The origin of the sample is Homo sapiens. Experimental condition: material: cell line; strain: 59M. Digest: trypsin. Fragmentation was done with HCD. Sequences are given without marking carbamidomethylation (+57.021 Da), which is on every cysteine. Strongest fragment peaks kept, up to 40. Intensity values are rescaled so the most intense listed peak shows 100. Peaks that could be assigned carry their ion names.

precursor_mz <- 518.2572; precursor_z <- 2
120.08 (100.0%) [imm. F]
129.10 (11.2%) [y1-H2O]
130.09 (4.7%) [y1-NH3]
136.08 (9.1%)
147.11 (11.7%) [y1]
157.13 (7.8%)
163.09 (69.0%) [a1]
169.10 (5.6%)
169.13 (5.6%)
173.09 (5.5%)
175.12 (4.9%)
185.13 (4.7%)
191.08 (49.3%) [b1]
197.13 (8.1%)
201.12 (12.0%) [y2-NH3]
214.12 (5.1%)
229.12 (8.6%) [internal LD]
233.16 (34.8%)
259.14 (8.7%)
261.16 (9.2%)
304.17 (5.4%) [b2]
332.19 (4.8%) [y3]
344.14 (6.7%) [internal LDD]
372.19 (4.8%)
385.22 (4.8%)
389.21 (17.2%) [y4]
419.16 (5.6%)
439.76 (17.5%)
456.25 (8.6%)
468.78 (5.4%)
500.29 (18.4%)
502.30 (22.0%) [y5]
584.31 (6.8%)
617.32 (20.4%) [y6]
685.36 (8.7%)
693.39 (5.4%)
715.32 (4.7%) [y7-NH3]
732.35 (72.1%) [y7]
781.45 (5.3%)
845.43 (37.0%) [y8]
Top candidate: (carb)-FLDDLGNAK
How sure: high
Runners-up: none
Chemical formula: C45H70N12O16 | Calculated mass: 1034.5033 Da | Mass error: -3.3 ppm | Explained intensity: 70% | Cleavages seen: 7 of 8 | From protein: BAG family molecular chaperone regulator 2 (BAG2, O95816) | Taxon: Homo sapiens | Order taken from the database: N7-A8